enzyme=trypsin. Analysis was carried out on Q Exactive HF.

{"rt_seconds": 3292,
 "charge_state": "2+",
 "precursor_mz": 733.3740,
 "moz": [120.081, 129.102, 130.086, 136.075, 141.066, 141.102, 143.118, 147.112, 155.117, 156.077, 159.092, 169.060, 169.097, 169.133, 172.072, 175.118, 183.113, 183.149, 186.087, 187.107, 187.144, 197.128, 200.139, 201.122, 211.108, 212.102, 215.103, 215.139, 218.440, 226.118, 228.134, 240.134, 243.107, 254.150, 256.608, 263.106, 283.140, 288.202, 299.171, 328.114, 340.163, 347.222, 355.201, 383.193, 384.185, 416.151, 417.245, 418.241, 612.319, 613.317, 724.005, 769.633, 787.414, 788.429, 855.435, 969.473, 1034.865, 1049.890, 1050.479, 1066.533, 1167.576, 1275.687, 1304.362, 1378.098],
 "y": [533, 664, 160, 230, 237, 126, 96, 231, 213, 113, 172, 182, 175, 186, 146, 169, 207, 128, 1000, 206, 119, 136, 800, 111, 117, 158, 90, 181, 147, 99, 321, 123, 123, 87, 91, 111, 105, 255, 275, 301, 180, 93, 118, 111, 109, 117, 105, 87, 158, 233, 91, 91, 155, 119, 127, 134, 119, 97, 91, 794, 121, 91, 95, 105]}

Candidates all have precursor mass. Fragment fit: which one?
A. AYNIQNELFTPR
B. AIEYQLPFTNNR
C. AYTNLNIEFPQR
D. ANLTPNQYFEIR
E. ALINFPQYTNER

D
Matched fragment ions of the b and y series: 1 for A, 1 for B, 2 for C, 9 for D and 1 for E.

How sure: 99%
Fragment matches: F immonium (120.081) | Y immonium (136.075) | b_2-NH3+ (169.060) | y_1+ (175.118) | b_2+ (186.087) | y_2+ (288.202) | b_3+ (299.171) | internal-PNQ (340.163) | b_4-NH3+ (383.193) | y_3+ (417.245) | y_6+ (855.435) | y_7+ (969.473) | y_8+ (1066.533) | y_9+ (1167.576)